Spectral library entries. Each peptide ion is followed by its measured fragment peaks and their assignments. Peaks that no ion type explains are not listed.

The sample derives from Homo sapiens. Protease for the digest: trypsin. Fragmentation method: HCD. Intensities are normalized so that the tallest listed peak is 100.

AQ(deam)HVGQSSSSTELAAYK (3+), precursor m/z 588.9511
moz:110.071, intensity:18, label:immonium H
moz:129.102, intensity:27, label:y1-H2O
moz:130.086, intensity:15, label:y1-NH3
moz:136.075, intensity:14, label:immonium Y
moz:147.076, intensity:8, label:y2-NH3^2
moz:147.112, intensity:32, label:y1
moz:157.060, intensity:27, label:int SS-H2O
moz:175.070, intensity:18, label:int SS
moz:186.086, intensity:7, label:int GQ
moz:231.097, intensity:15, label:int TE
moz:237.134, intensity:7, label:int HV
moz:310.176, intensity:51, label:y2
moz:338.145, intensity:45, label:b3
moz:346.160, intensity:7, label:b7-H2O^2
moz:346.654, intensity:7, label:b7-NH3^2
moz:355.164, intensity:17, label:b7^2
moz:381.212, intensity:51, label:y3
moz:389.208, intensity:16, label:y7-H2O^2
moz:389.675, intensity:18, label:b8-H2O^2
moz:409.215, intensity:7, label:a4
moz:433.190, intensity:8, label:b9-H2O^2
moz:437.212, intensity:37, label:b4
moz:452.250, intensity:71, label:y4
moz:494.234, intensity:19, label:b5
moz:565.337, intensity:78, label:y5
moz:622.293, intensity:60, label:b6
moz:691.312, intensity:33, label:b7-H2O
moz:694.376, intensity:100, label:y6
moz:709.322, intensity:53, label:b7
moz:778.344, intensity:36, label:b8-H2O
moz:795.422, intensity:93, label:y7
moz:865.380, intensity:16, label:b9-H2O
moz:866.367, intensity:7, label:b9-NH3
moz:882.453, intensity:78, label:y8
moz:951.471, intensity:16, label:y9-H2O
moz:969.488, intensity:82, label:y9
moz:1200.511, intensity:14, label:b12
Posterior probability: 99%

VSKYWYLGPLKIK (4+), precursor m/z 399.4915
moz:127.087, intensity:6, label:int GP-CO
moz:129.103, intensity:70, label:y1-H2O
moz:130.087, intensity:6, label:y1-NH3
moz:136.076, intensity:49, label:immonium Y
moz:147.113, intensity:10, label:y1
moz:155.082, intensity:8, label:int GP
moz:159.092, intensity:11, label:immonium W
moz:171.114, intensity:4, label:int LG
moz:183.149, intensity:5, label:int PL-CO
moz:198.124, intensity:4, label:int SK-H2O
moz:211.145, intensity:4, label:int PL
moz:216.135, intensity:17, label:int SK
moz:242.187, intensity:11, label:y2-H2O
moz:260.198, intensity:13, label:y2
moz:268.166, intensity:8, label:int LGP
moz:299.719, intensity:28, label:y5^2
moz:322.156, intensity:15, label:int YW-CO
moz:328.229, intensity:26, label:y6^2
moz:339.240, intensity:10, label:int PLK
moz:350.151, intensity:27, label:int YW
moz:361.187, intensity:6, label:int SKY-H2O
moz:379.199, intensity:10, label:int SKY
moz:384.772, intensity:9, label:y7^2
moz:388.293, intensity:16, label:y3
moz:396.265, intensity:10, label:int GPLK
moz:452.325, intensity:12, label:int PLKI
moz:499.299, intensity:7, label:y12^3
moz:501.378, intensity:16, label:y4
moz:513.215, intensity:12, label:int YWY
moz:559.343, intensity:4, label:y9^2
moz:565.282, intensity:17, label:int SKYW
moz:598.431, intensity:37, label:y5
moz:640.877, intensity:13, label:y10^2
moz:655.452, intensity:100, label:y6
moz:768.536, intensity:25, label:y7
moz:931.606, intensity:13, label:y8
Posterior probability: 99%

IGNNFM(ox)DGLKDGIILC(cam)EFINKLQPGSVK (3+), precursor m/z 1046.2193
moz:129.102, intensity:11, label:y1-H2O
moz:147.113, intensity:12, label:y1
moz:487.288, intensity:100, label:y5
moz:598.315, intensity:12, label:y6-NH3
moz:615.346, intensity:14, label:y6
moz:615.864, intensity:9, label:y11^2
moz:693.302, intensity:10, label:b6
moz:728.430, intensity:20, label:y7
moz:808.325, intensity:26, label:b7
moz:816.945, intensity:9, label:y14^2
moz:817.446, intensity:12, label:y14^2 13C
moz:856.524, intensity:12, label:y8
moz:873.487, intensity:10, label:y15^2
moz:958.540, intensity:9, label:y17^2
moz:970.566, intensity:28, label:y9
moz:989.511, intensity:10, label:y26^3
moz:1008.520, intensity:10, label:y27^3
moz:1016.058, intensity:22, label:y18^2
moz:1024.881, intensity:56, label:prec-CH4SO^3
moz:1040.216, intensity:18, label:prec-H2O^3
moz:1040.531, intensity:53, label:prec-NH3^3
moz:1083.647, intensity:14, label:y10
moz:1165.153, intensity:29, label:y21^2
moz:1165.651, intensity:46, label:y21^2 13C
moz:1222.677, intensity:20, label:y22^2
moz:1230.724, intensity:14, label:y11
moz:1296.191, intensity:11, label:y23^2
moz:1325.680, intensity:24, label:b23^2
moz:1359.755, intensity:9, label:y12
moz:1519.793, intensity:12, label:y13
moz:1520.801, intensity:13, label:y13 13C
Posterior probability: 99%